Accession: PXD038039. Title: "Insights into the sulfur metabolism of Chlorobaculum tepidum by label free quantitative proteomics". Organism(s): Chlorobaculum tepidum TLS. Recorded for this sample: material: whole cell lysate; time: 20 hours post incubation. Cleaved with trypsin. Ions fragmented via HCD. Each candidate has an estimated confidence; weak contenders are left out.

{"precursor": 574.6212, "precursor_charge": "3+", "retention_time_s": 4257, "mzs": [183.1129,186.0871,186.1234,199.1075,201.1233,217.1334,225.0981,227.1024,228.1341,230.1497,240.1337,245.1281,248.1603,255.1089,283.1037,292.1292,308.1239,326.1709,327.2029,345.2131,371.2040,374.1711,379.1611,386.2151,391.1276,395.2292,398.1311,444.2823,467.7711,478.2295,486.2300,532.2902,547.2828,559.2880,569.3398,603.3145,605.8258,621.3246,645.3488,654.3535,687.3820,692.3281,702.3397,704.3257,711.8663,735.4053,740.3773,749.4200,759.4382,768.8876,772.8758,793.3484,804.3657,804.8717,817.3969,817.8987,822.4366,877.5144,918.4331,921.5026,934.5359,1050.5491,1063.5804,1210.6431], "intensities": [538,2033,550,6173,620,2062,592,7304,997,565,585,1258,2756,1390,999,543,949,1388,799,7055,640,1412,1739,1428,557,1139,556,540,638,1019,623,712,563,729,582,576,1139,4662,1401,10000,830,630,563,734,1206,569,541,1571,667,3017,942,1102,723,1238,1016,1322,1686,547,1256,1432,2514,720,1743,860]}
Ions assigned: b2 = 186.09, internal GK = 186.12, internal PE-28 = 199.11, internal PF-28 = 217.13, b3-18 = 225.10, internal PE = 227.10, y2-18 = 230.15, internal PF = 245.13, y2 = 248.16, b4-17 = 283.10, internal PFE = 374.17, y3 = 395.23, b5-17 = 398.13, y8(2+) = 467.77, y9(2+) = 532.29, internal PFEGK = 559.29, y5-18 = 603.31, y10(2+) = 605.83, y5 = 621.32, y11-18(2+) = 645.35, y11(2+) = 654.35, internal PFEGKK = 687.38, y12(2+) = 711.87, y13(2+) = 740.38, y6 = 749.42, y14(2+) = 768.89, y15-17(2+) = 817.40, y15-17(2+) iso1 = 817.90, y7 = 877.51, y8 = 934.54, y9 = 1063.58, y10 = 1210.64
Best match: ANGGDPFEGKKPEFTK (99%)
Elemental formula: C77H116N20O25
Calculated mass: 1720.8420 Da
Precursor error: -0.2 ppm
Cleavages seen: 12 of 15
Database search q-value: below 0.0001
Protein: Sodium:solute symporter family protein (CT1806, Q8KBI1)
Species: Chlorobaculum tepidum
Observed mass: 1720.842 Da
Residues whose order the peaks leave open: A1-N2, P12-E13, T15-K16